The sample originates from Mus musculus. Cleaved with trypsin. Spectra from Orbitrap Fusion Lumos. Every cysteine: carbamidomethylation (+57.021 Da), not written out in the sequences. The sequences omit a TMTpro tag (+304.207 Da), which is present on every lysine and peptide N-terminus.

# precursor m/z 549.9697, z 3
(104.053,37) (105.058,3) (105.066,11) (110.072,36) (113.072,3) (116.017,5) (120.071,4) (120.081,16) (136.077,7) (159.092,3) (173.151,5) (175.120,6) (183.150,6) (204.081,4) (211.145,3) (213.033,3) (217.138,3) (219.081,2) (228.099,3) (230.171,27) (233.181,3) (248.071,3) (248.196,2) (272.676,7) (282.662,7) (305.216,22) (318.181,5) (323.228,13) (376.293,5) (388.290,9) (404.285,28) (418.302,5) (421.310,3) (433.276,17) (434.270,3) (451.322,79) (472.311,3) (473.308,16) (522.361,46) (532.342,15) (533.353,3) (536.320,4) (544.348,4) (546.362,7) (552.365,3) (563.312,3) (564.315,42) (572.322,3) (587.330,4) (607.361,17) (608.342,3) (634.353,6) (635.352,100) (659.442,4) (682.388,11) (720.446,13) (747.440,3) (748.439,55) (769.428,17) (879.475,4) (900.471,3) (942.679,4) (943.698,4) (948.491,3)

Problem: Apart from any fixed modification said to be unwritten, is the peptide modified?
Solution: No, none.

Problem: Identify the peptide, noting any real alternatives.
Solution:
1. VCALMSCAK (near certain)

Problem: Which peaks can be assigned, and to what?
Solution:
* 635.35 = b3
* 451.32 = y1
* 748.44 = b4
* 522.36 = y2
* 564.32 = b2
* 104.05 = immonium M
* 404.29 = b1
* 305.22 = intact tag
* 607.36 = a3
* 769.43 = y4
* 720.45 = a4
* 682.39 = y3
* 376.29 = a1
* 879.48 = b5
* 536.32 = a2
* 900.47 = y5
* 948.49 = b6-H2O
* 248.07 = SC internal
* 105.06 = immonium M 13C
* 219.08 = MS internal

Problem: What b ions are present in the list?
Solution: b1, b2, b3, b4 and b5.

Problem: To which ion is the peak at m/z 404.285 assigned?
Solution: m/z 404.285 represents b1, namely the first residue (V), charge 1+.